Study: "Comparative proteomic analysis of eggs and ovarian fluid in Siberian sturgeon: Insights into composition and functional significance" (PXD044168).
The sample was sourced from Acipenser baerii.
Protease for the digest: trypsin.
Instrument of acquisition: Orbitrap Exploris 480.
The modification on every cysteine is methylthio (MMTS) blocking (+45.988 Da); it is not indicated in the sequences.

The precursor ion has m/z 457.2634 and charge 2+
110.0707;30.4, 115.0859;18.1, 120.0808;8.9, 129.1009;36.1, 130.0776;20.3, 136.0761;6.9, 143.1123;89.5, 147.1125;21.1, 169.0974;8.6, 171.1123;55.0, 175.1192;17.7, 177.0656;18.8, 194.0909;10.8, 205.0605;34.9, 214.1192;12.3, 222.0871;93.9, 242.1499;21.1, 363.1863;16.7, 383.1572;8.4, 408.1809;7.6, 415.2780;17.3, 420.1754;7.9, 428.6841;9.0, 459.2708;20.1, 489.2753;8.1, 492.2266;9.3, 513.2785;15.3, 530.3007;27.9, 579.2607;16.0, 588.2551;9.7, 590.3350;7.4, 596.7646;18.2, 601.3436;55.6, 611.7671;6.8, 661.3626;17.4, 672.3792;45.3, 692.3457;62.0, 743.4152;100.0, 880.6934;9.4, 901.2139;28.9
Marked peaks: 175.12 [y1 +R]; 459.27 [y4 +ANV]; 530.30 [y5 +A]; 601.34 [y6 +A]; 672.38 [y7 +A]; 743.42 [y8 +A]; 171.11 [b2 +AV]; 242.15 [b3 +A]; 513.28 [y5-NH3]; 214.12 [int. AAA]
Best hit: AVAAAAANVR - confident
Mods: none
Chemical formula: C38H68N14O12
Calculated mass: 912.5141 Da
Precursor error: -2.0 ppm
Intensity explained: 36%
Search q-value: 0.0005
Termini: one end was not made by the enzyme
Order not fixed by the main ion series: A1-V2, A7-V9